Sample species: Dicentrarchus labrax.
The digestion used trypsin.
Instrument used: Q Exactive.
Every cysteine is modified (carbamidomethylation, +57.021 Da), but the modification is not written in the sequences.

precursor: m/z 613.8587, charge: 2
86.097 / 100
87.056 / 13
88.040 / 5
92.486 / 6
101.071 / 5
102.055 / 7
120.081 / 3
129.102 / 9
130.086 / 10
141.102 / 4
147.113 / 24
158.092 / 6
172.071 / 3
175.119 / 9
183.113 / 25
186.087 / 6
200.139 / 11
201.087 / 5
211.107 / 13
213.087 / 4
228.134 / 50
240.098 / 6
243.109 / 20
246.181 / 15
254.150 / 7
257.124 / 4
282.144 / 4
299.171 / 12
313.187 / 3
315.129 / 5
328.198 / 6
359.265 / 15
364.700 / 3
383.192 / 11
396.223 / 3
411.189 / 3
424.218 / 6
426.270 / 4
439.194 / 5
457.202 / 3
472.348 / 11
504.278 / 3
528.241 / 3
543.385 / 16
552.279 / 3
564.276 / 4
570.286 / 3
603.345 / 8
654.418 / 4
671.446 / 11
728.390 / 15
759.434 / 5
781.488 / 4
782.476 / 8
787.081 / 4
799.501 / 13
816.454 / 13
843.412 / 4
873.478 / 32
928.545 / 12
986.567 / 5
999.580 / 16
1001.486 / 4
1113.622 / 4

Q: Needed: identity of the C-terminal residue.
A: That is lysine (K).

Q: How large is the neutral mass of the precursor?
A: In daltons, 1225.703, from (m/z − 1.00728) × 2.

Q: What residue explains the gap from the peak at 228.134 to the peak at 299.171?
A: The difference is 71.037, which corresponds to alanine (A), residue mass 71.037.

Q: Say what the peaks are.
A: 147.113 = y1 +K, 246.181 = y2 +V, 359.265 = y3 +L, 472.348 = y4 +L, 543.385 = y5 +A, 671.446 = y6 +Q, 799.501 = y7 +Q, 928.545 = y8 +E, 999.580 = y9 +A, 1113.622 = y10 +N, 228.134 = b2 +LN, 299.171 = b3 +A, 129.102 = y1-H2O, 130.086 = y1-NH3, 654.418 = y6-NH3, 782.476 = y7-NH3, 211.107 = b2-NH3, 282.144 = b3-NH3, 411.189 = b4-NH3, 200.139 = a2, 158.092 = internal NA-CO, 186.087 = internal NA, 201.087 = internal AE, 257.124 = internal QQ, 313.187 = internal QAL, 315.129 = internal NAE, 426.270 = internal QALL, 457.202 = internal AEQQ, 86.097 = imm(L/I), 87.056 = imm(N), 101.071 = imm(Q), 102.055 = imm(E)

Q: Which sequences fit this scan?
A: {"LNAEQQALLVK": 0.99}
Probable co-eluting peptide: AGNLGGGVVSIER, 2+, precursor 614.83. Ions: 175.119 = y1, 243.109 = b3, 504.278 = y4, 603.345 = y5, 759.434 = y7, 816.454 = y8, 873.478 = y9, 986.567 = y10